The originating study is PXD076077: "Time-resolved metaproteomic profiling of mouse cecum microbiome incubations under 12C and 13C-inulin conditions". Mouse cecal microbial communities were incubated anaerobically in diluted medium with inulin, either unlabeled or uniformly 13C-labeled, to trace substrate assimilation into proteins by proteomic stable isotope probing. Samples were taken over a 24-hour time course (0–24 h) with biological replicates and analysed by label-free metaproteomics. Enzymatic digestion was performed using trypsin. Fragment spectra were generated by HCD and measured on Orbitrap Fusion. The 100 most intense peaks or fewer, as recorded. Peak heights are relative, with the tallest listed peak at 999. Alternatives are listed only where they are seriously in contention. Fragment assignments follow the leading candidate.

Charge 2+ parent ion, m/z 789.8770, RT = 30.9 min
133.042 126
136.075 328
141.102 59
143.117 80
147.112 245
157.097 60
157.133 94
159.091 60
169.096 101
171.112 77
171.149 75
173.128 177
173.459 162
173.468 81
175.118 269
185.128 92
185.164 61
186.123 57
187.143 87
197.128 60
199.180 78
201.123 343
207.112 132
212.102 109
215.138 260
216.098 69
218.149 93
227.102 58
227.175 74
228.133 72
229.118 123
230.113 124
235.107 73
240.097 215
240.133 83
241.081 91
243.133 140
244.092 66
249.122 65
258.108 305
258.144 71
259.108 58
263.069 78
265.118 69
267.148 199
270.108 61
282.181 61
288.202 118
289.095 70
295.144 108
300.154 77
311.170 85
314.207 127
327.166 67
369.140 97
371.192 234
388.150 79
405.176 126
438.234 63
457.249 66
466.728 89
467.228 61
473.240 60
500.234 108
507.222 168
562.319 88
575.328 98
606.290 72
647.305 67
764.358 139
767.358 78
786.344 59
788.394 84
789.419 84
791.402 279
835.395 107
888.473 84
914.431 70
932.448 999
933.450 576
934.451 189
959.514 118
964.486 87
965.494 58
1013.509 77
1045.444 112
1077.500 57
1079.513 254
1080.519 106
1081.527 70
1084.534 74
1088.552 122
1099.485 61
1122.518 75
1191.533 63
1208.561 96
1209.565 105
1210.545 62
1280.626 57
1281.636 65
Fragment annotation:
147.112: y1+ +K
218.149: y2+ +A
507.222: y4+ +C(cam)E
606.290: y5+ +V
764.358: y7+ +GT
835.395: y8+ +A
932.448: y9+ +P
466.728: y9++
1079.513: y10+ +F
1208.561: y11+ +E
243.133: b2+ +LE
371.192: b3+ +Q
500.234: b4+ +E
647.305: b5+ +F
201.123: y2-NH3+
914.431: y9-H2O+
1191.533: y11-NH3+
215.138: a2+
212.102: internal AGT-H2O
230.113: internal AGT
240.133: internal GTV-H2O
258.144: internal GTV
327.166: internal PAGT
405.176: internal QEF
133.042: imm(C(cam))
467.228: y9++ 13C
933.450: y9+ 13C
934.451: y9+ 13C2
1080.519: y10+ 13C
1081.527: y10+ 13C2
1209.565: y11+ 13C
Assignment: LEQEFPAGTVC(cam)EAK
ID confidence: 0.99
Elemental formula: C68H107N17O24S
Theoretical neutral mass: 1577.7396 Da
Mass error: -0.1 ppm
Backbone bonds with an ion: 10 of 13
Order not fixed by the main ion series: L1-E2, G8-T9, C11-E12